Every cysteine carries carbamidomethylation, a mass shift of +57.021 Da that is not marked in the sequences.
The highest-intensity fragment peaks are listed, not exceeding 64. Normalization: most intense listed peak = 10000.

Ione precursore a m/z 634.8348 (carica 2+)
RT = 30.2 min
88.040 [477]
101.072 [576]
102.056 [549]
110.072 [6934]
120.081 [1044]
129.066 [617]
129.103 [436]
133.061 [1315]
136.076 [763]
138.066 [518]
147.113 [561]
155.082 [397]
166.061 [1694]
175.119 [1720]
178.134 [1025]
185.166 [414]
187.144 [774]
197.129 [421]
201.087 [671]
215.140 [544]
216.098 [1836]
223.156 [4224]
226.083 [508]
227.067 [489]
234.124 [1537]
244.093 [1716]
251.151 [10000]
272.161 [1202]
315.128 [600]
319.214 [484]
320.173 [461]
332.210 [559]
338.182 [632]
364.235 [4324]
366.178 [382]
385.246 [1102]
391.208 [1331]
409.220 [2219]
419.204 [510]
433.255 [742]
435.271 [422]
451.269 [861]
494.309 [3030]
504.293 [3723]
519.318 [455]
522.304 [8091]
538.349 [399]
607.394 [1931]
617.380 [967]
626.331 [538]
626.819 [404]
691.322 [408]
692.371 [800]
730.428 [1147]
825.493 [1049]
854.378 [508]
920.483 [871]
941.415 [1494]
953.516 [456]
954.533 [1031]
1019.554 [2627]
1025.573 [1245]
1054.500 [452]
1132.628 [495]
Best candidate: DQAESSLHLIR (0.99)
Molecular formula: C53H89N17O19
Calculated mass: 1267.6521 Da
Share of listed intensity explained: 33%
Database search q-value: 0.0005
Cleavage: one end was not made by the enzyme
Assigned peaks: a1 (88.040), imm. Q (101.072), imm. E (102.056), imm. H (110.072), y1 (175.119), a2 (216.098), b2-H2O (226.083), b2-NH3 (227.067), b2 (244.093), b3 (315.128), internal SLH-H2O (320.173), internal SLH (338.182), internal LHL (364.235), internal SLHL (451.269), y9-H2O(2+) (504.293), y4 (538.349), parent-NH3(2+) (626.331), y7 (825.493), y8 (954.533), y9 (1025.573)

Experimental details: Enzyme used for proteolysis: trypsin. The technique used to fragment the peptides was HCD.